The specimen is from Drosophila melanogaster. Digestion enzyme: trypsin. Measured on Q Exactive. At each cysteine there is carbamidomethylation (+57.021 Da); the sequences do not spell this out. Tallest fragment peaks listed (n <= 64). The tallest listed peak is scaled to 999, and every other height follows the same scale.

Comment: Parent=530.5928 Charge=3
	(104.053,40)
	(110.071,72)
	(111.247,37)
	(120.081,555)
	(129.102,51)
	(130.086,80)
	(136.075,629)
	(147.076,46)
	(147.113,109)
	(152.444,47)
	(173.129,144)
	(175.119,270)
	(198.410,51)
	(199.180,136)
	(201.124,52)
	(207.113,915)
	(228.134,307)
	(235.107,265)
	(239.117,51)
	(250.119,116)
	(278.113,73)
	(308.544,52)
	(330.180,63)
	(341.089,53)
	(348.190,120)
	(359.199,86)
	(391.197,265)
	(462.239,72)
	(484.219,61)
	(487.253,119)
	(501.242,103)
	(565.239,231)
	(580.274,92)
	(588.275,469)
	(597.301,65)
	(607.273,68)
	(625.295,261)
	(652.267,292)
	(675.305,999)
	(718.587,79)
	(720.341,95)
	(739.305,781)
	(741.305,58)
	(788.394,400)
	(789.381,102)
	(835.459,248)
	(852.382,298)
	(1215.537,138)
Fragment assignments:
104.05 → immonium M
120.08 → immonium F
136.08 → immonium Y
173.13 → int LS-CO
175.12 → y1
201.12 → int LS
207.11 → a2
228.13 → int LN
235.11 → b2
250.12 → int NY-CO
278.11 → int NY
330.18 → b3-H2O
348.19 → b3
391.20 → int LNY
462.24 → b4
501.24 → y4-CH4SO
565.24 → y4
588.28 → y5-CH4SO
597.30 → a5
625.30 → b5
652.27 → y5
675.31 → y6-CH4SO
739.31 → y6
852.38 → y7
Match: SFLNYLLSSNM(+15.99)ER
Certainty: very high, 99%
Also possible: -
Formula: C69H108N18O23S
Monoisotopic mass: 1588.7555 Da
Error: +0.6 ppm
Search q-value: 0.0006
Species: Drosophila melanogaster
Neutral mass: 1588.757 Da